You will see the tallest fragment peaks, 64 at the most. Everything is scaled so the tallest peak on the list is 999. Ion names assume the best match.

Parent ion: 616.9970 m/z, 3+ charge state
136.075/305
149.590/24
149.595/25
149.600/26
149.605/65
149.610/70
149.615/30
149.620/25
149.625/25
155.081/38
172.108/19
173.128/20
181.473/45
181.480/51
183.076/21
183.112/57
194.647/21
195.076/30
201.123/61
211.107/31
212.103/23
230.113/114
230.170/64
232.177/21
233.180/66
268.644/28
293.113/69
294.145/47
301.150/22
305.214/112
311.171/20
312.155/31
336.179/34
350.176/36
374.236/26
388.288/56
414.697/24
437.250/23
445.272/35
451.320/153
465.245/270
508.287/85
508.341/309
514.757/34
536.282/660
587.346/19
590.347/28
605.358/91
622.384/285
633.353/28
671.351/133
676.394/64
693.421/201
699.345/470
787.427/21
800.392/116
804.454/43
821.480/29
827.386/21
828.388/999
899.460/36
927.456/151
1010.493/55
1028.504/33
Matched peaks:
- 451.320: y1 +K[+304.2071]
- 508.341: y2 +G
- 622.384: y3 +N
- 693.421: y4 +A
- 821.480: y5 +Q
- 465.245: b1 +[+304.2071]-C[+57.0215]
- 536.282: b2 +A
- 699.345: b3 +Y
- 828.388: b4 +E
- 927.456: b5 +V
- 1028.504: b6 +T
- 605.358: y3-NH3
- 676.394: y4-NH3
- 804.454: y5-NH3
- 1010.493: b6-H2O
- 437.250: a1
- 508.287: a2
- 671.351: a3
- 800.392: a4
- 899.460: a5
- 173.128: internal-VT-CO
- 183.112: internal-VT-H2O
- 201.123: internal-VT
- 212.103: internal-TQ-H2O
- 230.113: internal-TQ
- 293.113: internal-YE
- 301.150: internal-TQA
- 136.075: Y immonium
- 305.214: tag ion
Peptide: [+304.2071]-C[+57.0215]AYEVTQANGK[+304.2071] - high, 99%
PTMs: a TMTpro tag on the N-terminus, carbamidomethylation on C1 and a TMTpro tag on K11
Molecular formula: C67[13C]14H131N17[15N]4O25S
Calculated monoisotopic mass: 1847.9697 Da
Mass error: -0.3 ppm
Explained intensity: 81%
Cleavages seen: 10 of 10
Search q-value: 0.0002
From protein: Syntaxin-binding protein 1 (STXBP1, P61764)
Position in protein: 552-562
Protein's organism: Homo sapiens
Measured neutral mass: 1847.969 Da
Order not shown by the fragments: none

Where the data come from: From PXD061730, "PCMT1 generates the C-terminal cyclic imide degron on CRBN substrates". Species in the dataset: Homo sapiens and Mus musculus. The digestion used trypsin. Note that the data were acquired on Orbitrap Eclipse with HCD fragmentation.